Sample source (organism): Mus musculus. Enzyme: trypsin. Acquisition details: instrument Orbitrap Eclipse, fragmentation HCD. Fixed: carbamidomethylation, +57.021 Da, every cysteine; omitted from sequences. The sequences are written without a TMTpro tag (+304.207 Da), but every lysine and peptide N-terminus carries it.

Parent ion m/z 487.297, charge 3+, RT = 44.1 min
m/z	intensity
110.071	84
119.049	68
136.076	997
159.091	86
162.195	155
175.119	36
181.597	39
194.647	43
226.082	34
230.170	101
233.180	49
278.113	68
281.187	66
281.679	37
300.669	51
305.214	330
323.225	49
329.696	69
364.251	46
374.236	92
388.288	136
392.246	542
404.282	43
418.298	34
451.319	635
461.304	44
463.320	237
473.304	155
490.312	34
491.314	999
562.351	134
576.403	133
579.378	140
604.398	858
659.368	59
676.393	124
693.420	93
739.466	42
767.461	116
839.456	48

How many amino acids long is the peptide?
7 residues in total.

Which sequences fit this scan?
SVLYNQK
Confidence: 99%

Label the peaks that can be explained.
immonium Y: 136.076
int. YN: 278.113
y2-NH3²⁺: 281.679
cleaved tag: 305.214
a1: 364.251
b1: 392.246
y1: 451.319
a2: 463.320
b2-H2O: 473.304
b2: 491.314
y2-NH3: 562.351
a3: 576.403
y2: 579.378
b3: 604.398
y3-NH3: 676.393
y3: 693.420
a4: 739.466
b4: 767.461
y4-NH3: 839.456

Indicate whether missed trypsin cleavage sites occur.
None.

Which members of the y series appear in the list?
y1, y2 and y3.